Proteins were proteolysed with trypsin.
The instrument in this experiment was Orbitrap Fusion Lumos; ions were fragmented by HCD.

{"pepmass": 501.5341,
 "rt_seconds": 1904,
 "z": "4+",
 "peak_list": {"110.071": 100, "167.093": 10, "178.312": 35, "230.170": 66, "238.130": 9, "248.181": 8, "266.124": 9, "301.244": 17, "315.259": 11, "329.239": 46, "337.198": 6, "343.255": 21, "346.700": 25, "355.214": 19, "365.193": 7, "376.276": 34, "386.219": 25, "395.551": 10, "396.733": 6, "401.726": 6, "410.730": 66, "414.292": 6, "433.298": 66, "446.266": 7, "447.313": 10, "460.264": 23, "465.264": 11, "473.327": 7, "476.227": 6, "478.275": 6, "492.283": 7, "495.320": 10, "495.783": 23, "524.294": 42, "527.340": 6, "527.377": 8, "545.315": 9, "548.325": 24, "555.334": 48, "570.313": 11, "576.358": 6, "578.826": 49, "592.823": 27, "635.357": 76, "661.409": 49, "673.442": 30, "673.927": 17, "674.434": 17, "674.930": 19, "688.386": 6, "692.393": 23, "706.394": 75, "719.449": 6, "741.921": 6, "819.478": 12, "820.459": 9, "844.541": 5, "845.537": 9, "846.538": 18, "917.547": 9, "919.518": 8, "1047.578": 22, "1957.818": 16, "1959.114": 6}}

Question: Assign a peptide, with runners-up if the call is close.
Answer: [+229.1629]-VPEHQVAGHIASDGK[+229.1629] (confidence 0.99)

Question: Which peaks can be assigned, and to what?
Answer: H immonium 110.07, intact tag 230.17, int(HQ-CO) 238.13, int(HQ) 266.12, a1 301.24, b1 329.24, b4^2+ 346.70, int(HQV) 365.19, y1 376.28, b9^3+ 395.55, b5-H2O^2+ 401.73, b5^2+ 410.73, y2 433.30, b6^2+ 460.26, b7^2+ 495.78, b8^2+ 524.29, a3 527.34, y3 548.33, b3 555.33, b9^2+ 592.82, y4 635.36, y5-H2O 688.39, b4 692.39, y5 706.39, y6 819.48, b5 820.46, b6 919.52, b8 1047.58